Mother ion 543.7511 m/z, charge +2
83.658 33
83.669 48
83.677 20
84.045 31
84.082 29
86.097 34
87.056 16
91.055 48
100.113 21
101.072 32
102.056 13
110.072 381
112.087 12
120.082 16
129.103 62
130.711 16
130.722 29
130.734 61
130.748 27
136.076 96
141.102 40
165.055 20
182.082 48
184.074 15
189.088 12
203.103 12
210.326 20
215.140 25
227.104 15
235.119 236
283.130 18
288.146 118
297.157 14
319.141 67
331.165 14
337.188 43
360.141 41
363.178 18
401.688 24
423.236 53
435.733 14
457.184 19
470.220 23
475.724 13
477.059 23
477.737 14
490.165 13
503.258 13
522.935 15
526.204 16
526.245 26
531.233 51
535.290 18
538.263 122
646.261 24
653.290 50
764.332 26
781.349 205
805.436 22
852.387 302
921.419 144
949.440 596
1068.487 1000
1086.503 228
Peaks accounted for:
* 84.045 = immonium Q-17
* 101.072 = immonium Q
* 110.072 = immonium H
* 112.087 = immonium R-17
* 120.082 = immonium F
* 235.119 = b2
* 288.146 = b3-18
* 297.157 = int PAQ
* 401.688 = b7-18^2
* 423.236 = y3
* 531.233 = b5-18
* 538.263 = y4
* 646.261 = b6-18
* 653.290 = y5
* 781.349 = y6
* 852.387 = y7
* 921.419 = b8
* 949.440 = y8
* 1086.503 = precursor
Proposed sequence: HPAQDDRTF (99%)
Molecular formula: C46H67N15O16 | Monoisotopic mass: 1085.4890 Da | Precursor mass error: -1.3 ppm | Bonds covered: 7 of 8 | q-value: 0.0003 | Protein: Kinesin-like protein KIF1A (KIF1A, Q12756) | Protein positions: 1229-1237 | Protein's organism: Homo sapiens | Precursor neutral mass: 1085.488 Da | Order not fixed by the main ion series: R7-T8

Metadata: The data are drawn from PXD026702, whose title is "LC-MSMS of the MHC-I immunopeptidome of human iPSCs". Taxon: Homo sapiens. Note that the peptides were measured with no protease digestion. The measurements were made on Q Exactive HF.